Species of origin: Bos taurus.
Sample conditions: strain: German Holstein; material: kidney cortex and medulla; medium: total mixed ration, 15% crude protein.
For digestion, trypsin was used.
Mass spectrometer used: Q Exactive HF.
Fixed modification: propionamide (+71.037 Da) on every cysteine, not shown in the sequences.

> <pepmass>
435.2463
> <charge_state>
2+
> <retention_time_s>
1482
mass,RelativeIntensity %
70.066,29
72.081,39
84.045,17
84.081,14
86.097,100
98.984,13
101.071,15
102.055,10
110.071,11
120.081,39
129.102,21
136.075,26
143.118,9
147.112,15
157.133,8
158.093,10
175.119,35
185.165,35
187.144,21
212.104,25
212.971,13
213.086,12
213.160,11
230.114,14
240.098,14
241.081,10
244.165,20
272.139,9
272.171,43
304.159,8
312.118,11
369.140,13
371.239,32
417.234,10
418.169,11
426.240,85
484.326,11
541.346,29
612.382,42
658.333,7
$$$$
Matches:
* QEAGLVPR | 0.99
Chemical formula: C37H64N12O12; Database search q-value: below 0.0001; Protein: Rho guanine nucleotide exchange factor 37 (ARHGEF37, F1MJ96); Position in protein: 256-263; Measured neutral mass: 868.478 Da; Order not fixed by the main ion series: Q1-E2
Explained peaks: {"70.066": "immonium P", "72.081": "immonium V", "84.045": "immonium E-H2O", "86.097": "immonium L/I", "101.071": "a1", "102.055": "immonium E", "158.093": "y1-NH3", "175.119": "y1", "185.165": "internal LV-CO", "213.160": "internal LV", "230.114": "a2", "240.098": "b2-H2O", "241.081": "b2-NH3", "272.171": "y2", "312.118": "b3-NH3", "369.140": "b4-NH3", "371.239": "y3", "426.240": "prec-H2O^2", "484.326": "y4", "541.346": "y5", "612.382": "y6"}